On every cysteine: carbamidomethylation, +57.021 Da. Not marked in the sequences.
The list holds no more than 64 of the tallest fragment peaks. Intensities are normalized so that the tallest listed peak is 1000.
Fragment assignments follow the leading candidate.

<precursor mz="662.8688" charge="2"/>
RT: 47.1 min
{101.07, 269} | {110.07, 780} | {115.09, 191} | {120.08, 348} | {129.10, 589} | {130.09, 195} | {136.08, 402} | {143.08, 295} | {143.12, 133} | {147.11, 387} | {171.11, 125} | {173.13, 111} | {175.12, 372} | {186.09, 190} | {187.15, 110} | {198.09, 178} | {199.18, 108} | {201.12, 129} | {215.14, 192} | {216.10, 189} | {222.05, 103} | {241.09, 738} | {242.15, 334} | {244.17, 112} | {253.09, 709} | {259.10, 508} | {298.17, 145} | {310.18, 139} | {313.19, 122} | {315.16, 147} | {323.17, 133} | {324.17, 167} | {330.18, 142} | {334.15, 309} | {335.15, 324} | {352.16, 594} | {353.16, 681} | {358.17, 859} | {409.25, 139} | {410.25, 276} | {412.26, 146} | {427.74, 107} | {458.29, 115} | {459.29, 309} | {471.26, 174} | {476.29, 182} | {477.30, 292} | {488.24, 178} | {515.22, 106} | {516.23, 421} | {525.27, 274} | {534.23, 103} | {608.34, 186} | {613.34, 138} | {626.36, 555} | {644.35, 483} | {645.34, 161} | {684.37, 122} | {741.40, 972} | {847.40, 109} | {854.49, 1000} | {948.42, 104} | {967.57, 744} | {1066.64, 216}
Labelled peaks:
m/z 101.07: Imm-Q
m/z 110.07: Imm-H
m/z 175.12: y1+
m/z 241.09: b2-H2O+
m/z 242.15: internal LGA
m/z 259.10: b2+
m/z 330.18: a3+
m/z 358.17: b3+
m/z 427.74: y8++
m/z 471.26: b4+
m/z 613.34: y5+
m/z 684.37: y6+
m/z 741.40: y7+
m/z 854.49: y8+
m/z 967.57: y9+
m/z 1066.64: y10+
Assignment: (carb)-SQVILGAHSITR 0.99
PTMs: carbamylation on the N-terminus | Calculated monoisotopic mass: 1323.7259 Da | Precursor error: -2.2 ppm | Source protein: Granzyme A (GZMA, P12544) | Position in protein: 76-87

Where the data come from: The analysed material came from Homo sapiens. The sample: material: liver tissue; method: LC-MS/MS, Q Exactive HF. Enzymatic digestion was performed using trypsin. Ions fragmented via HCD.